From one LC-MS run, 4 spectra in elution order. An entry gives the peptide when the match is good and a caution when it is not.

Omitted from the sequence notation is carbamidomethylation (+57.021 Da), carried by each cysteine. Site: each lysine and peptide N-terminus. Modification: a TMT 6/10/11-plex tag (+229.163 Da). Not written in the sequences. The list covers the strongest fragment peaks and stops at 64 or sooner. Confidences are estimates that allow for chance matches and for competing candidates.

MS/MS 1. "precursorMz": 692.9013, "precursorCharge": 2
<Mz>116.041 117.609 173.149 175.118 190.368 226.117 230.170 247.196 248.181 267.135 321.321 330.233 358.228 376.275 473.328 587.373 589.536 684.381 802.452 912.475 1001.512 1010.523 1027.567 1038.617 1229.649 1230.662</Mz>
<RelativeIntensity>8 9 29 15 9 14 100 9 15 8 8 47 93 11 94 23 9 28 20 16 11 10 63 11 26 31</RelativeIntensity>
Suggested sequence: QPQSQNPK
Match probability: 0.85
Bond coverage: 5 of 7 | Species: Bos taurus | Observed mass: 1383.788 Da | Order not shown by the fragments: P2-Q3, S4-Q5
Peak identities:
int(PQ) 226.12
tag ion 230.17
a1 330.23
b1 358.23
y1 376.28
y2 473.33
y3 587.37
parent-NH3++ 684.38
y5 802.45
b6 912.48
y7 1027.57

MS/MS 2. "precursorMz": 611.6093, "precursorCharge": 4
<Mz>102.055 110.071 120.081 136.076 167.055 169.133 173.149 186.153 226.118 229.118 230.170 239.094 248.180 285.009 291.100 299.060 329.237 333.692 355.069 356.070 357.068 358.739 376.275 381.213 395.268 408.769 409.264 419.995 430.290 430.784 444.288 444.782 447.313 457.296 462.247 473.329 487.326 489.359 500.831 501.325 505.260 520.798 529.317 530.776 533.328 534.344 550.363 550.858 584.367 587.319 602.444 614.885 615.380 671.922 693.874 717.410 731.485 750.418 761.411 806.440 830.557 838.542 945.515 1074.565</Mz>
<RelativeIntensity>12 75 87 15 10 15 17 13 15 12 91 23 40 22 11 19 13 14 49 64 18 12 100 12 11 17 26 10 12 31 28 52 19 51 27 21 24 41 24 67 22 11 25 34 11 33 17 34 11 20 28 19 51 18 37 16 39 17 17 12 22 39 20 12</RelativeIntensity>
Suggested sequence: no confident match
Observed mass: 2442.408 Da

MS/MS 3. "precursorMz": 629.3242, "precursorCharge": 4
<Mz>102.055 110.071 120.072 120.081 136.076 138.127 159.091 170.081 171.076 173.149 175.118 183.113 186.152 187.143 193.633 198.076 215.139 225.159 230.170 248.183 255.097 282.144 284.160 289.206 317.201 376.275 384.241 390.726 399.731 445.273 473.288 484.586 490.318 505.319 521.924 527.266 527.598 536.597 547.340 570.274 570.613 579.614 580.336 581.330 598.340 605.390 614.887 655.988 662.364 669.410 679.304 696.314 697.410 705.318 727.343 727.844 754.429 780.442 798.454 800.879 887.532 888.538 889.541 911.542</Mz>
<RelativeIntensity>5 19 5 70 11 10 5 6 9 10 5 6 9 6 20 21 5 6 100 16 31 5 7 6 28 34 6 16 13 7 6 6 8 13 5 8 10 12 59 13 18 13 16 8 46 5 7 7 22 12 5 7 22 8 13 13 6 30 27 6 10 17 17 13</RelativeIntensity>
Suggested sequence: no reliable match
Observed mass: 2513.268 Da

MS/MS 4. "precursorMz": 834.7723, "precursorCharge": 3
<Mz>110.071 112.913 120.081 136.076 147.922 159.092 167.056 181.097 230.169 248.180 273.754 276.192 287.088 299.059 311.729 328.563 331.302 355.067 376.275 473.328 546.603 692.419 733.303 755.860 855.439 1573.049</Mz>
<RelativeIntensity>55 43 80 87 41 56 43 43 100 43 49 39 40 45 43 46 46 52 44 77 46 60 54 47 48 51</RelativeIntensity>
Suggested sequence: no reliable match
Observed mass: 2501.295 Da

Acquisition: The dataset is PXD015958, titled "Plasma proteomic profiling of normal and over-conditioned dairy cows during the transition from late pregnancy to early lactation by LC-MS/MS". The sample analysed here came from Bos taurus. The study asks how the plasma proteome of dairy cows changes during the transition from late pregnancy to early lactation, and whether it differs between over-conditioned (high body condition score) and normal cows. Plasma from 5 cows per group at days -49, +7 and +21 relative to calving was measured by TMT 10plex quantitative proteomics, with a pooled internal standard in each plex. Experimental condition: strain: Holstein; material: blood plasma. Protease used: trypsin. Acquired on Q Exactive Plus.